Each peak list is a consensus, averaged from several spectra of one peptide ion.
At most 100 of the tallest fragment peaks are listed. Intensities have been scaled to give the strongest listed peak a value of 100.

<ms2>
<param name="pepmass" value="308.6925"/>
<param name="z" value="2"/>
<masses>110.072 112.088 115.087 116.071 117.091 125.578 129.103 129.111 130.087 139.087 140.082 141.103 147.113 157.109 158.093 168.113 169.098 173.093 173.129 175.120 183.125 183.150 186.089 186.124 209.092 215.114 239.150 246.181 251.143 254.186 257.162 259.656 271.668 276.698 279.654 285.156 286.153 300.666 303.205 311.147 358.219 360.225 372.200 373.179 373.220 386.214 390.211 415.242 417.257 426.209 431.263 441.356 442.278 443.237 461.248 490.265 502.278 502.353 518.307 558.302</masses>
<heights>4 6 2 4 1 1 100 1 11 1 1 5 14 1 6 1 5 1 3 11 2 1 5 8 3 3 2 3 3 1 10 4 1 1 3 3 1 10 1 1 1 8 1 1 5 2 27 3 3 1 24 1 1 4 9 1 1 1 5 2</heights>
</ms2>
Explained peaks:
* 147.11 = y1 +K
* 246.18 = y2 +V
* 303.21 = y3 +G
* 360.23 = y4 +G
* 431.26 = y5 +A
* 186.12 = b2 +GK
* 257.16 = b3 +A
* 129.10 = y1-H2O
* 130.09 = y1-NH3
* 271.67 = y6-NH3^2
* 168.11 = b2-H2O
* 169.10 = b2-NH3
* 239.15 = b3-H2O
* 186.09 = int AGG
* 285.16 = int AGGV
Putative peptide: GKAGGVK (near certain, 99%)
PTMs: none
Chemical formula: C26H49N9O8
Backbone bonds with an ion: 5 of 6
Species: Escherichia coli
Order not shown by the fragments: G1-K2

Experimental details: Species of origin: Escherichia coli. Precursors were fragmented using HCD.